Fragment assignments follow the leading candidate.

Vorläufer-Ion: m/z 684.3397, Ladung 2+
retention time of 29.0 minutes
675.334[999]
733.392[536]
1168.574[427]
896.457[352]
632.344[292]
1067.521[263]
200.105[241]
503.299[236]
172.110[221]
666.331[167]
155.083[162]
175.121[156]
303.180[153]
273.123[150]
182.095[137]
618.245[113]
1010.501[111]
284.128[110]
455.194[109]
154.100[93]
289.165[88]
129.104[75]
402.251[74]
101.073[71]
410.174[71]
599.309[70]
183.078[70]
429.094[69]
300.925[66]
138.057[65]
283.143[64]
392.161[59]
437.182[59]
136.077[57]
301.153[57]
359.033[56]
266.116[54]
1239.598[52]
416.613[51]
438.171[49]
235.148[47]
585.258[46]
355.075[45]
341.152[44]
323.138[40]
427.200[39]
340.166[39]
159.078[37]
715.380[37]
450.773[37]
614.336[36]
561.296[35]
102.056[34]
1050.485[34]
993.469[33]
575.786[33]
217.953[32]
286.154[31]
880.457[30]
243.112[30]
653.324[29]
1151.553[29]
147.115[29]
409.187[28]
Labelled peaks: 175.121 y1 +R | 303.180 y2 +Q | 402.251 y3 +V | 503.299 y4 +T | 632.344 y5 +E | 733.392 y6 +T | 896.457 y7 +Y | 1010.501 y8 +N | 1067.521 y9 +G | 1168.574 y10 +T | 200.105 b2 +QA | 301.153 b3 +T | 286.154 y2-NH3 | 614.336 y5-H2O | 715.380 y6-H2O | 993.469 y8-NH3 | 1151.553 y10-NH3 | 575.786 y10-H2O++ | 182.095 b2-H2O | 183.078 b2-NH3 | 283.143 b3-H2O | 284.128 b3-NH3 | 340.166 b4-H2O | 341.152 b4-NH3 | 455.194 b5-NH3 | 101.073 a1 | 172.110 a2 | 675.334 prec-H2O++ | 159.078 int(TG) | 273.123 int(TGN) | 102.056 immonium E | 136.077 immonium Y
Best hit: QATGNYTETVQR 99%
Modifications: none | Precursor error: +12.5 ppm | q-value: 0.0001 | Observed mass: 1366.665 Da | Order not shown by the fragments: Q1-A2

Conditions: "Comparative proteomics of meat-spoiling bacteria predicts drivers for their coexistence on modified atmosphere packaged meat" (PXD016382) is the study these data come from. Sample conditions: material: bacterial cells; medium: meat simulation medium; time: exponential growth phase. The proteins had been digested by trypsin. Fragmentation by HCD; spectra measured on Q Exactive HF-X.